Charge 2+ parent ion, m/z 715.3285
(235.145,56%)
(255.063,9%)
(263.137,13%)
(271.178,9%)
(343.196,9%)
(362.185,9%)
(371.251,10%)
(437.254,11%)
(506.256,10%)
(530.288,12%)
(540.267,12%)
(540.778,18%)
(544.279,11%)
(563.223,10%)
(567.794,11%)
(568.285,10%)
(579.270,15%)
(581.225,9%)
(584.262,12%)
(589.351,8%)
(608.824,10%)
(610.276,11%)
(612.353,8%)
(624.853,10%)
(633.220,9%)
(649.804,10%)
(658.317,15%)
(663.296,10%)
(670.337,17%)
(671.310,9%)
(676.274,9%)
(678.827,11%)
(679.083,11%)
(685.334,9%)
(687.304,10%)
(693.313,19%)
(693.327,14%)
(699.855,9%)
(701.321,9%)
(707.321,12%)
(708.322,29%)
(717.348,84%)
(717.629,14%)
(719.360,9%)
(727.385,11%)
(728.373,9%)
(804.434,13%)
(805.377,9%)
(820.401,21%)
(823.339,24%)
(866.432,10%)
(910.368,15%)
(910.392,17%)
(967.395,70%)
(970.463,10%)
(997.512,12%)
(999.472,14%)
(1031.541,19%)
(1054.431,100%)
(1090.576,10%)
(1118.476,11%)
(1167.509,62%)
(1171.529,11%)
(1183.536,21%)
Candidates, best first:
* YVISGSDEMC(cam)LR | 0.99
Chemical formula: C59H96N16O21S2
Precursor mass error: +3.3 ppm
Intensity explained: 37%
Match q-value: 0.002
Precursor neutral mass: 1428.642 Da
Order not shown by the fragments: Y1-V2, M9-R12
Interpreted peaks:
- a2, 235.145
- b2, 263.137
- y2-NH3, 271.178
- y4, 579.270
- y10++, 584.262
- y5, 708.322
- y6, 823.339
- y7, 910.368
- y8, 967.395
- y9, 1054.431
- y10, 1167.509

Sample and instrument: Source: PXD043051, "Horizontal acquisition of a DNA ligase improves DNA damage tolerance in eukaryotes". Species: Adineta vaga. Sample conditions: material: whole animal soluble protein extract. Enzyme: trypsin. Instrument used: timsTOF Pro.